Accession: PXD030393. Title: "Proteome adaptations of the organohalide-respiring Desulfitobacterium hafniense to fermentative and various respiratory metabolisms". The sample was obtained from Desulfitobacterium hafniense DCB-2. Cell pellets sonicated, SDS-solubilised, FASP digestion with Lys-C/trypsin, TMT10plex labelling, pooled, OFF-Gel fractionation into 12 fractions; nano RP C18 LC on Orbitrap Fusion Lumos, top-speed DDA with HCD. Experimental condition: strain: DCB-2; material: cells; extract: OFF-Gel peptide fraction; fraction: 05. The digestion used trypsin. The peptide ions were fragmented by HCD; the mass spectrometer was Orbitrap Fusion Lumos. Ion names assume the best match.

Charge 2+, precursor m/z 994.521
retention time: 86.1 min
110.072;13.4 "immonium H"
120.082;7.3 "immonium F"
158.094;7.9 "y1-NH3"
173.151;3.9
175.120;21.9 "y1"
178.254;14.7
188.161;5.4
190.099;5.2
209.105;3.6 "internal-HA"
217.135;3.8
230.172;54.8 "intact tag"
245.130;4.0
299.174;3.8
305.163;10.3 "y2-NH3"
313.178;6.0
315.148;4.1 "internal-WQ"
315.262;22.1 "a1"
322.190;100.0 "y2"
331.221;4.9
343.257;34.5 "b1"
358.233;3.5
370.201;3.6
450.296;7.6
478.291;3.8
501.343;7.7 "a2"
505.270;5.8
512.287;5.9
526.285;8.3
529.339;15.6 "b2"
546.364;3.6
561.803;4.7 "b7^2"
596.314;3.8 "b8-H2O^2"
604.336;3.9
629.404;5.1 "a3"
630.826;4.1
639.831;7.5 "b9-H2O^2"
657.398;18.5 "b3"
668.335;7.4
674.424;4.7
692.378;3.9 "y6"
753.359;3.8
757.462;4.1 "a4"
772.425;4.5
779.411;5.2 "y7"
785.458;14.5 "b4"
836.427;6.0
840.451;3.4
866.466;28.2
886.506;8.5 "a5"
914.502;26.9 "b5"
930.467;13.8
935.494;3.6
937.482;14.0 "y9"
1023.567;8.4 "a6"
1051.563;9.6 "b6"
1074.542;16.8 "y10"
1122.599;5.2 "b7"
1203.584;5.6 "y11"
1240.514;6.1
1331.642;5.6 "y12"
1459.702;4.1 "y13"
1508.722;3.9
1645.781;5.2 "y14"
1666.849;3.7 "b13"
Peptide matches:
1. [TMT6plex]-LWQQEHASSLAADFR (confidence 0.99)
PTMs: a TMT 6/10/11-plex tag on the N-terminus | Chemical formula: C86[13C]4H135N24[15N]O26 | Calculated mass: 1987.0115 Da | Share of listed intensity explained: 72% | Bonds covered: 11 of 14 | Protein: Putative formate dehydrogenase formation protein FdhE (Dhaf_4268, B8FUK3) | Residues: 31-45